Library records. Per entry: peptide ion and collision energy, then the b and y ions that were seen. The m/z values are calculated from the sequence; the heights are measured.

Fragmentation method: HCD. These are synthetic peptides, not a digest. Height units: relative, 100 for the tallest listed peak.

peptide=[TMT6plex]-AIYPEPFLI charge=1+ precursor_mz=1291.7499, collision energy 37
- (1047.571 2) "b7"
- (900.503 1) "b6"
- (878.466 1) "y7"
- (803.450 11) "b5"
- (715.403 1) "y6"
- (674.407 3) "b4"
- (577.355 56) "b3"
- (489.307 7) "y4"
- (414.291 99) "b2"
- (301.207 100) "b1"
- (245.186 5) "y2"

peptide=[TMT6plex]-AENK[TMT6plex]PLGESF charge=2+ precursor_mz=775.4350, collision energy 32
- (1249.663 15) "y9"
- (1120.620 17) "y8"
- (1111.688 3) "b6"
- (1006.577 12) "y7"
- (901.551 25) "b4"
- (692.895 43) "b9^2"
- (649.379 100) "b8^2"
- (584.858 24) "b7^2"
- (556.347 44) "b6^2"
- (544.293 14) "b3"
- (499.805 9) "b5^2"
- (430.250 19) "b2"
- (301.207 13) "b1"
- (253.118 5) "y2"
- (166.086 4) "y1"

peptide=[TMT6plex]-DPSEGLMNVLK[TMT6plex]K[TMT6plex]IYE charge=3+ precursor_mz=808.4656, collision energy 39
- (1251.808 8) "y6"
- (1138.724 8) "y5"
- (1073.513 16) "b8"
- (1040.100 29) "y14^2"
- (959.471 6) "b7"
- (883.536 7) "y11^2"
- (828.430 18) "b6"
- (821.966 12) "b11^2"
- (798.483 7) "y9^2"
- (781.466 14) "y4"
- (732.963 7) "y8^2"
- (715.346 18) "b5"
- (675.942 6) "y7^2"
- (658.325 9) "b4"
- (626.407 8) "y6^2"
- (569.865 6) "y5^2"
- (529.282 4) "b3"
- (345.197 100) "b1"

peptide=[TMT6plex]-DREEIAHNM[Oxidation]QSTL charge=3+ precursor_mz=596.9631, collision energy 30
- (943.505 6) "b6"
- (846.377 2) "y7"
- (829.394 6) "b12^2"
- (778.870 18) "b11^2"
- (735.354 48) "b10^2"
- (709.319 4) "y6"
- (671.325 56) "b9^2"
- (630.341 2) "b3"
- (597.807 78) "b8^2"
- (595.276 4) "y5"
- (540.785 100) "b7^2"
- (472.256 26) "b6^2"
- (436.737 8) "b5^2"
- (380.195 10) "b4^2"
- (345.197 4) "b1"
- (320.182 6) "y3"
- (315.674 4) "b3^2"
- (251.153 4) "b2^2"
- (233.150 44) "y2"
- (132.102 16) "y1"